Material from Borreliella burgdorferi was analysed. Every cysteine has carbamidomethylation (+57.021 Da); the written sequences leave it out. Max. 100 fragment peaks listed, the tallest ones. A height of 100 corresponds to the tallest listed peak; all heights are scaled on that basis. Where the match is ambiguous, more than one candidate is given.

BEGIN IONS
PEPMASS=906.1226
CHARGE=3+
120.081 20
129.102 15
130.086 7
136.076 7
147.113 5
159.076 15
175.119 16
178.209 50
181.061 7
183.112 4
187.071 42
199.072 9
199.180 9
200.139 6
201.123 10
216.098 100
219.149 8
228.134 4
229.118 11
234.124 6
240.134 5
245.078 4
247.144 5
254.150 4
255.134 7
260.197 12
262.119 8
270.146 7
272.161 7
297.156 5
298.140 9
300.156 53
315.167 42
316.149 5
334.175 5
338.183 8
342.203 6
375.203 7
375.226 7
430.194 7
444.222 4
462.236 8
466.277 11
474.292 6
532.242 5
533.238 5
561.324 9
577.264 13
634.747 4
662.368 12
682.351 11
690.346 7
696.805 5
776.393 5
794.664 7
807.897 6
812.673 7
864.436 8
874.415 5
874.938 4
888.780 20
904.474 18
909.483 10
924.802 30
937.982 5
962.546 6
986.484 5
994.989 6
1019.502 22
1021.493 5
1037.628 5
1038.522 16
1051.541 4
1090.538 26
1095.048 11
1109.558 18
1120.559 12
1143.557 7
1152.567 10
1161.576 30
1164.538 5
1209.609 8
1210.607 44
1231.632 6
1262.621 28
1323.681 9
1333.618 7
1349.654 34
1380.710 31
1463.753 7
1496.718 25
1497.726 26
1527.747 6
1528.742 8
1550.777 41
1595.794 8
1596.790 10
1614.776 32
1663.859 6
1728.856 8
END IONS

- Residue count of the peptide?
  24 residues in total.

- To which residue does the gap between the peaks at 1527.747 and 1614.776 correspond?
  Peak-to-peak difference 87.029; matches serine (S), residue mass 87.032.

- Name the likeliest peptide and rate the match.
  DALIDSLNFISM[Oxidation]GLTAENLSEKYR - 99%

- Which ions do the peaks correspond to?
  120.081,Imm-F
136.076,Imm-Y
159.076,a(2)
175.119,y(1)
187.071,b(2)
272.161,a(3)
297.156,int SLN-H2O
298.140,int IDS-H2O
300.156,b(3)
315.167,int SLN
316.149,int IDS
338.183,y(2)
342.203,int LID
375.203,int LNF
430.194,int DSLN
462.236,int SLNF
466.277,y(3)
682.351,y(5)
807.897,y(14)^2
864.436,y(15)^2
909.483,y(7)
986.484,y(17)-NH3^2
994.989,y(17)^2
1021.493,y(8)-NH3
1038.522,y(8)
1051.541,y(18)^2
1095.048,y(19)^2
1109.558,y(9)
1120.559,y(20)-CH4SO^2
1143.557,y(20)-H2O^2
1152.567,y(20)^2
1210.607,y(10)
1262.621,b(23)-H2O^2
1323.681,y(11)
1380.710,y(12)
1463.753,y(13)-CH4SO
1527.747,y(13)
1528.742,y(13) M+1
1550.777,y(14)-CH4SO
1614.776,y(14)
1663.859,y(15)-CH4SO

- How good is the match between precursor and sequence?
  Using the theoretical m/z of 906.1215, one obtains an error of +1.3 ppm.

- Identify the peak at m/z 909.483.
  What appears at m/z 909.483 is y(7), namely the last 7 residues (NLSEKYR), charge 1+.

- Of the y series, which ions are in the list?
  y1, y2, y3, y5, y7, y8, y9, y10, y11, y12, y13, y14, y15, y17, y18, y19 and y20.

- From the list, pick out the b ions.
  b2 and b3.